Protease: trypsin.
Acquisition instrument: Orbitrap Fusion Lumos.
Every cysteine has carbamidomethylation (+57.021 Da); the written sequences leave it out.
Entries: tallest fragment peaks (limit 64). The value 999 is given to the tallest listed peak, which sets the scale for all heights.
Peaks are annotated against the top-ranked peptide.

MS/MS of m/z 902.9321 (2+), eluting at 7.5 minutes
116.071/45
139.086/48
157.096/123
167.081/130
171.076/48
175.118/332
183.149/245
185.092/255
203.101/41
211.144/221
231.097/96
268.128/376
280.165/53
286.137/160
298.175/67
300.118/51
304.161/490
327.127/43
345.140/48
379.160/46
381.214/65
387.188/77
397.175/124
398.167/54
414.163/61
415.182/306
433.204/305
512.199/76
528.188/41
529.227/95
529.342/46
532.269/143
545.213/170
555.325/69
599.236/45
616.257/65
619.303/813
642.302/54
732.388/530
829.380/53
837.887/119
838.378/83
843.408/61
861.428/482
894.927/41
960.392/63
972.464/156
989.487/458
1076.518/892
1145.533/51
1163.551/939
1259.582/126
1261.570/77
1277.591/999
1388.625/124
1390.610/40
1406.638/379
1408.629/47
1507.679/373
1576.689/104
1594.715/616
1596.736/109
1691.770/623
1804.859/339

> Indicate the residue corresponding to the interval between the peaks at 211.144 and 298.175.
Subtraction gives 87.031, which matches the residue mass of serine (S) (87.032).

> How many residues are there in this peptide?
16 residues.

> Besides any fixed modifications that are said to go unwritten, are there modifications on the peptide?
None to report.

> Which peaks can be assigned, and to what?
  175.118 y1
  304.161 y2
  433.204 y3
  532.269 y4
  619.303 y5
  732.388 y6
  861.428 y7
  989.487 y8
  1076.518 y9
  1163.551 y10
  1277.591 y11
  1406.638 y12
  1507.679 y13
  1594.715 y14
  1691.770 y15
  211.144 b2
  298.175 b3
  642.302 b6
  972.464 y8-NH3
  1145.533 y10-H2O
  1259.582 y11-H2O
  1388.625 y12-H2O
  280.165 b3-H2O
  381.214 b4-H2O
  183.149 a2
  1804.859 p
  157.096 internal PS-CO
  167.081 internal PS-H2O
  185.092 internal PS
  203.101 internal TE-CO
  231.097 internal TE
  268.128 internal PST-H2O
  286.137 internal PST
  327.127 internal TEN-H2O
  345.140 internal TEN
  415.182 internal PSTE
  529.227 internal PSTEN
  616.257 internal PSTENS

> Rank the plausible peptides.
- IPSTENSSQEISVEER, 0.99